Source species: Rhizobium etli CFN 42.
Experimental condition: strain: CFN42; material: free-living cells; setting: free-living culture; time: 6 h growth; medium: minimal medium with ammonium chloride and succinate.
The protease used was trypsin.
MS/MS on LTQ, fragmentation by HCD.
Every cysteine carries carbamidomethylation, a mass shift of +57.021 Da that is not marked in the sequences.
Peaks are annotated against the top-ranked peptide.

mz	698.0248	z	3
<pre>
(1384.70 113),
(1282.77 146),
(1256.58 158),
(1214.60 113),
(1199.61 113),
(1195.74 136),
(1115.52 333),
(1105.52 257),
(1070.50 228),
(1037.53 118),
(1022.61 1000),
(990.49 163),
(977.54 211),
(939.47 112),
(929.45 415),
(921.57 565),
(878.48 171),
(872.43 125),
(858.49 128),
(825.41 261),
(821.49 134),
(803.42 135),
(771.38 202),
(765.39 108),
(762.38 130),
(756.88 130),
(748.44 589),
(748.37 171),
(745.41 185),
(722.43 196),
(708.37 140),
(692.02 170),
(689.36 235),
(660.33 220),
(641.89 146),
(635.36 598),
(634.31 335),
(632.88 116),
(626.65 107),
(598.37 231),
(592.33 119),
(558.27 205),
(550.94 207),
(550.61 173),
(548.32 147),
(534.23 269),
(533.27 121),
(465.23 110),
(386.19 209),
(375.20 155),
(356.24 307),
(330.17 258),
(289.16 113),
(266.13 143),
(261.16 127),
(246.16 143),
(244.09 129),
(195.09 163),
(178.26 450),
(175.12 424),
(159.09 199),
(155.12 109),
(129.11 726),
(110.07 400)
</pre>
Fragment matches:
- 175.12: y1 +R
- 533.27: y4 +EQT
- 634.31: y5 +T
- 771.38: y6 +H
- 386.19: y6++
- 872.43: y7 +T
- 929.45: y8 +G
- 465.23: y8++
- 1115.52: y9 +W
- 558.27: y9++
- 1214.60: y10 +V
- 1384.70: y12 +GI
- 756.88: y13++ +Q
- 825.41: y14++ +H
- 939.47: y16++ +DL
- 626.65: y16+++
- 660.33: y17+++ +T
- 330.17: b3 +ITD
- 708.37: b6 +LHQ
- 765.39: b7 +G
- 878.48: b8 +I
- 977.54: b9 +V
- 692.02: parent-H2O+++
- 110.07: immonium H
- 159.09: immonium W
Match: ITDLHQGIVWGTHTEQTR (99%)
Chemical formula: C91H142N28O29
Monoisotopic mass: 2091.0498 Da
Precursor mass error: +1.3 ppm
Cleavages seen: 15 of 17
Source protein: Sulfolipid (UDP-sulfoquinovose) biosynthesis protein (sqdB, Q2K4L2)
Protein positions: 211-228
Species: Rhizobium etli
Order not shown by the fragments: E15-T17